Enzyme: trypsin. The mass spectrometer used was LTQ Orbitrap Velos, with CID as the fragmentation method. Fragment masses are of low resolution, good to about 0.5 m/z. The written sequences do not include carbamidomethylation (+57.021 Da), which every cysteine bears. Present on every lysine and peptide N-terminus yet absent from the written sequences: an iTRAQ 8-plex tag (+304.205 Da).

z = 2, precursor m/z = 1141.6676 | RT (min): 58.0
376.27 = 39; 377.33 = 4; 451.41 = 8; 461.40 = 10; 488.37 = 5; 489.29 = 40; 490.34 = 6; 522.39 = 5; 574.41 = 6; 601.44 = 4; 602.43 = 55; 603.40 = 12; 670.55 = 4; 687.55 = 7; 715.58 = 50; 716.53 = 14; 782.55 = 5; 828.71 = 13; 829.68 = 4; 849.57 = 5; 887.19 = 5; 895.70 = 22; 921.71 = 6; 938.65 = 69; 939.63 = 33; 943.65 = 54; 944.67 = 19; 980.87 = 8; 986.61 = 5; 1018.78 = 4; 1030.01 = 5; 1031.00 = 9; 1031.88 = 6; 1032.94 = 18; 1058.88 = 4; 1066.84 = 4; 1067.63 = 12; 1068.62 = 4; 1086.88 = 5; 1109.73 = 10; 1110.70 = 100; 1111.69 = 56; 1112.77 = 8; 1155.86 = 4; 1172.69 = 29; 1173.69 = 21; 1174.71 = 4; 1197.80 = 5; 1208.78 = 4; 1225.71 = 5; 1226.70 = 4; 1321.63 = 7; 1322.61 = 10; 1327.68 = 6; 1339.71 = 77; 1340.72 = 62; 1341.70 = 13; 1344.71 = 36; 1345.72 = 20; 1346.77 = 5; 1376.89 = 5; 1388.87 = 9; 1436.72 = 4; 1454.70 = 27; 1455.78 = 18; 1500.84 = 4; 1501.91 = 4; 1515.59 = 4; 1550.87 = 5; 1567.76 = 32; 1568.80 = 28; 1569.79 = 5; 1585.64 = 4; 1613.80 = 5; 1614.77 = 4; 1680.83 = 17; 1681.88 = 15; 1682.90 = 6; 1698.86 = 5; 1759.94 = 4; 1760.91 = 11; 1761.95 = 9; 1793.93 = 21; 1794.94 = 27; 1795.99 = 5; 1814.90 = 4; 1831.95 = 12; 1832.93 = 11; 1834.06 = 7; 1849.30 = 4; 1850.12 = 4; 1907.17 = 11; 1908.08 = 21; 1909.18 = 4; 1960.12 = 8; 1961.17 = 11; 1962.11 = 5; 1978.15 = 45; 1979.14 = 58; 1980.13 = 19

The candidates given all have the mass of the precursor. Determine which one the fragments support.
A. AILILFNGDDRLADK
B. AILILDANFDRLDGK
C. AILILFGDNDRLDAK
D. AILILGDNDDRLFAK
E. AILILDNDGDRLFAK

Answer: E
How many b and y ions does each candidate match? 13 for A, 15 for B, 16 for C, 19 for D and 25 for E.

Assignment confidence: 99%
Marked peaks:
m/z 376.27: b1
m/z 377.33: b1+i
m/z 451.41: y1
m/z 461.40: a2
m/z 489.29: b2
m/z 490.34: b2+i
m/z 522.39: y2
m/z 574.41: a3
m/z 602.43: b3
m/z 603.40: b3+i
m/z 670.55: y9^2
m/z 687.55: a4
m/z 715.58: b4
m/z 716.53: b4+i
m/z 782.55: y4
m/z 828.71: b5
m/z 829.68: b5+i
m/z 938.65: y5
m/z 939.63: y5+i
m/z 943.65: b6
m/z 944.67: b6+i
m/z 1110.70: y7
m/z 1111.69: y7+i
m/z 1172.69: b8
m/z 1173.69: b8+i
m/z 1225.71: y8
m/z 1226.70: y8+i
m/z 1321.63: y9-H2O
m/z 1322.61: y9-NH3
m/z 1327.68: b10-NH3
m/z 1339.71: y9
m/z 1340.72: y9+i
m/z 1344.71: b10
m/z 1345.72: b10+i
m/z 1436.72: y10-H2O
m/z 1454.70: y10
m/z 1455.78: y10+i
m/z 1500.84: b11
m/z 1501.91: b11+i
m/z 1550.87: y11-NH3
m/z 1567.76: y11
m/z 1568.80: y11+i
m/z 1613.80: b12
m/z 1614.77: b12+i
m/z 1680.83: y12
m/z 1681.88: y12+i
m/z 1760.91: b13
m/z 1761.95: b13+i
m/z 1793.93: y13
m/z 1794.94: y13+i
m/z 1814.90: b14-NH3
m/z 1831.95: b14
m/z 1832.93: b14+i
m/z 1907.17: y14